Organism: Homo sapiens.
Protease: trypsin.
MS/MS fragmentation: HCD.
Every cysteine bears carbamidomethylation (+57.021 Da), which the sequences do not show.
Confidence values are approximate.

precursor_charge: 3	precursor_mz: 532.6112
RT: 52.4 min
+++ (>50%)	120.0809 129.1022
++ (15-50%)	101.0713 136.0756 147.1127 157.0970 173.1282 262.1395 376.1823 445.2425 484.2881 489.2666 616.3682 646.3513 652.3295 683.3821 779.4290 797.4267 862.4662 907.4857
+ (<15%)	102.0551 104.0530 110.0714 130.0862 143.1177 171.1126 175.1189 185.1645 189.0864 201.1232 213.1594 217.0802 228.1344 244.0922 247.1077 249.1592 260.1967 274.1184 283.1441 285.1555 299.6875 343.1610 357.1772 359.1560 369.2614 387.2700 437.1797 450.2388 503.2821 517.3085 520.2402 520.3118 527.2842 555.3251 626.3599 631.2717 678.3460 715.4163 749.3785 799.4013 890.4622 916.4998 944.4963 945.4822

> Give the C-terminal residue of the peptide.
Residue: lysine (K).

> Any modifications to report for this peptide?
Yes, the following: deamidation on N4.

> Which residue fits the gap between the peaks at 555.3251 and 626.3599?
Peak-to-peak difference 71.0348; matches alanine (A), residue mass 71.0371.

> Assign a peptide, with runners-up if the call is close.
{"VLRN(+0.98)AAGNFYINDK": "firm, 99%"}

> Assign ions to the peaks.
imm(F): 120.0809
y1-H2O: 129.1022
y1-NH3: 130.0862
imm(Y): 136.0756
y1: 147.1127
a2: 185.1645
b2: 213.1594
internal IN: 228.1344
y2: 262.1395
internal IND: 343.1610
y3-NH3: 359.1560
b3: 369.2614
y3: 376.1823
b4: 484.2881
y4: 489.2666
b5: 555.3251
b6: 626.3599
y5: 652.3295
b7: 683.3821
b8: 797.4267
y6: 799.4013
a9: 916.4998
b9: 944.4963

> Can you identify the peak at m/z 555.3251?
Ion b5 is the peak at m/z 555.3251: the first 5 residues (VLRNA), charge 1+.

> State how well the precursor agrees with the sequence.
With a calculated m/z of 532.6107, the error comes to +0.9 ppm.

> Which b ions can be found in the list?
b2, b3, b4, b5, b6, b7, b8 and b9.